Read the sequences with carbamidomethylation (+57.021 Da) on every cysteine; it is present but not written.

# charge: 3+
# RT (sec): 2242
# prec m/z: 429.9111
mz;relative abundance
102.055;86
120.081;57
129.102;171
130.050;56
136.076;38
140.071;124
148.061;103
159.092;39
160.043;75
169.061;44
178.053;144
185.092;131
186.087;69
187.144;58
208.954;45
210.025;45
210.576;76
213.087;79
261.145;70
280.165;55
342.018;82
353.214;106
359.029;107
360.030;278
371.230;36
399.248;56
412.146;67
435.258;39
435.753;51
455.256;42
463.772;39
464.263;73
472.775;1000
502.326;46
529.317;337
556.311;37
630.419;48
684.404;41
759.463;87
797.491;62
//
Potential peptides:
1) ETLGQEKLKLE 99%
Mods: none | Monoisotopic mass: 1286.7082 Da | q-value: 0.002 | Protein's organism: Homo sapiens | Residues the ladder does not order: E1-T2, G4-Q5, L8-K9
Assignments: a(1) at 102.055; y(1)-H2O at 130.050; y(1) at 148.061; internal GQ at 186.087; b(2)-H2O at 213.087; y(2) at 261.145; y(9)³⁺ at 353.214; y(3)-H2O at 371.230; y(7)-H2O²⁺ at 435.258; y(7)-NH3²⁺ at 435.753; y(8)-H2O²⁺ at 463.772; y(8)-NH3²⁺ at 464.263; y(8)²⁺ at 472.775; y(4) at 502.326; y(9)²⁺ at 529.317; y(5) at 630.419; y(6) at 759.463

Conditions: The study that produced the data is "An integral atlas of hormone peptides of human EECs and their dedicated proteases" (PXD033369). Sample species: Homo sapiens. Sample details: genotype: wild type. No protease step here; the peptides were measured undigested. Instrument: Orbitrap Exploris 480.